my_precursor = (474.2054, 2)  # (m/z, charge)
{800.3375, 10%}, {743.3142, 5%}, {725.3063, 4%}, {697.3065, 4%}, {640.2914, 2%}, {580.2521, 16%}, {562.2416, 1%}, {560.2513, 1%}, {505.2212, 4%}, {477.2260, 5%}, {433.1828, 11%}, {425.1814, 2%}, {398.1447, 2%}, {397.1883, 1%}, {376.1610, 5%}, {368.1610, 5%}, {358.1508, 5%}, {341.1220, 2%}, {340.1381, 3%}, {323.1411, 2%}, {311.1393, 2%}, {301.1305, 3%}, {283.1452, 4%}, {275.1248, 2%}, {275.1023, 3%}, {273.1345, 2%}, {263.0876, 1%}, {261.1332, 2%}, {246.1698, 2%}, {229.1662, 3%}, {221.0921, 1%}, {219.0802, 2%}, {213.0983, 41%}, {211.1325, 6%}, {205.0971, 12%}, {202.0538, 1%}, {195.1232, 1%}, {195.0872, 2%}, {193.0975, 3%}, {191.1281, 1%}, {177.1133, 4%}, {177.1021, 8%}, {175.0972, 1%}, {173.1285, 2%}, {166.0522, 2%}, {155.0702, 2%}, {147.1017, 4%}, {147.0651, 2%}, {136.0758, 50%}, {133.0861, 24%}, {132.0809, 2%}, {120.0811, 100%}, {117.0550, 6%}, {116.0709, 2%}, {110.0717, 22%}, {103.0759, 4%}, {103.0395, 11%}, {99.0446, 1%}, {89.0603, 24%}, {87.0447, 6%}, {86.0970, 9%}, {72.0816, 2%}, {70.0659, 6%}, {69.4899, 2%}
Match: FGYFGYHG (0.99)
Modifications: none | Molecular formula: C48H54N10O11 | Error: -1.2 ppm | Share of listed intensity explained: 65% | Backbone bonds with an ion: 6 of 7 | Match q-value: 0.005 | Order not shown by the fragments: H7-G8
Explained peaks: y2 (213.10), y3 (376.16), y4 (433.18), y5 (580.25), y6 (743.31), y7 (800.34), b2 (205.10), b3 (368.16), y2-H2O (195.09), y3-H2O (358.15), a2 (177.10), int. GY-CO (193.10), int. GY (221.09), int. YH-CO (273.13), int. YF-CO (283.15), int. YH (301.13), int. YF (311.14), int. GYFG (425.18), int. FGYH (505.22), immonium H (110.07), immonium F (120.08), immonium Y (136.08)

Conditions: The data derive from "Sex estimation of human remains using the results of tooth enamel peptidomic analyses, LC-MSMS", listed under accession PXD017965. Origin (species): Homo sapiens. Recorded for this sample: material: tooth enamel (archaeological remains). Digestion enzyme: none used. Instrument: Q Exactive.